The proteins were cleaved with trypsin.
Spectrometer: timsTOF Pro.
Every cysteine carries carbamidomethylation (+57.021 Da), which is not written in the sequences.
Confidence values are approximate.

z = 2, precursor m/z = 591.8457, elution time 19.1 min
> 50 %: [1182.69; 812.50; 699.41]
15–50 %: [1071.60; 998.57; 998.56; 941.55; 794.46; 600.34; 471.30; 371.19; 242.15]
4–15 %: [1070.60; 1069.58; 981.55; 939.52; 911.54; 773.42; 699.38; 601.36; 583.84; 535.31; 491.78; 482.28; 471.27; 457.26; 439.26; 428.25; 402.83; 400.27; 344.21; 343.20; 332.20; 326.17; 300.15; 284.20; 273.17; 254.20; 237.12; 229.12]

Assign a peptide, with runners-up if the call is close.
1. LAGELVEARPK (0.99)

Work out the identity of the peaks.
internal VE (229.12); b3 (242.15); internal GEL (300.15); a4 (343.20); b4 (371.19); y3 (400.27); y8 2+ (471.27); y4 (471.30); y10 2+ (535.31); y5 (600.34); y6 (699.41); y7 (812.50); b9 (939.52); y8 (941.55); y9 (998.56); parent (1182.69)

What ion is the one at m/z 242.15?
Identity of m/z 242.15: b3 - the first 3 residues (LAG), charge 1+.

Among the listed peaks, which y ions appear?
y3, y4, y5, y6, y7, y8, y9 and y10.

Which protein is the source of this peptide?
Xaa-Pro dipeptidyl-peptidase-like domain-containing protein (BruAb1_0938, Q57DI2), residues 211 to 221.